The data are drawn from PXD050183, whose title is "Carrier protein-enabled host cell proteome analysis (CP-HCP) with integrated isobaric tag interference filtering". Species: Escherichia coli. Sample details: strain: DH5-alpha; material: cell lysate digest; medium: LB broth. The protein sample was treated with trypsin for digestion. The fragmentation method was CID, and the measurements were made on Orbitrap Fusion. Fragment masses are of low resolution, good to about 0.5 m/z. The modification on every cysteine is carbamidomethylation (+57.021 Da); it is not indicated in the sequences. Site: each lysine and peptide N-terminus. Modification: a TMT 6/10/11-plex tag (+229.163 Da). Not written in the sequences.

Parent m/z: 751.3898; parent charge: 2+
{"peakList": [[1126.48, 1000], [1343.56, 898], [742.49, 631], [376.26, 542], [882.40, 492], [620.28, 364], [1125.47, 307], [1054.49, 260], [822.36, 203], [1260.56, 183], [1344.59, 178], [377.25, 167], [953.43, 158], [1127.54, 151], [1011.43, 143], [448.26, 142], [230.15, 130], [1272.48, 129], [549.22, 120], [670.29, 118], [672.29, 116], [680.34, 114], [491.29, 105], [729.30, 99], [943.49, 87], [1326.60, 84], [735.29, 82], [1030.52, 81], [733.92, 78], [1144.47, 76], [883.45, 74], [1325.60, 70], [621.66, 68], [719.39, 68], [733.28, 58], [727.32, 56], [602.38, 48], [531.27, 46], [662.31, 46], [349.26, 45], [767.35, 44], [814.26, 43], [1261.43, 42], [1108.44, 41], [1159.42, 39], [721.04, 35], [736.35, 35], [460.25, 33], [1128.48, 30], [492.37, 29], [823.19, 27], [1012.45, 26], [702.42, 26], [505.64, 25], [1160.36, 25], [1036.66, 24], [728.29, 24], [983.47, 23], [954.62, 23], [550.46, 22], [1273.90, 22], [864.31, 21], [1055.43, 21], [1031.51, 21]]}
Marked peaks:
349.26 → a1
376.26 → y1
377.25 → b1
448.26 → b2
491.29 → y2
492.37 → y2 isotope
531.27 → b3-18
549.22 → b3
602.38 → y3-18
620.28 → y3
662.31 → b4-18
680.34 → b4
735.29 → y4
736.35 → y4 isotope
742.49 → prec-18^2+
767.35 → b5
822.36 → y5
823.19 → y5 isotope
864.31 → b6-18
882.40 → b6
883.45 → b6 isotope
953.43 → y6
954.62 → y6 isotope
983.47 → a7
1011.43 → b7
1012.45 → b7 isotope
1054.49 → y7
1055.43 → y7 isotope
1125.47 → y8
1126.48 → b8
1127.54 → b8 isotope
Rank 1: FATMSDEDK (prob. 99%)
Chemical formula: C59[13C]8H106N12[15N]2O22S | Monoisotopic mass: 1500.7536 Da | Precursor error: +7.6 ppm | Matched intensity: 64% | Backbone bonds with an ion: 8 of 8 | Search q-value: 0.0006 | Precursor neutral mass: 1500.765 Da | Order not shown by the fragments: none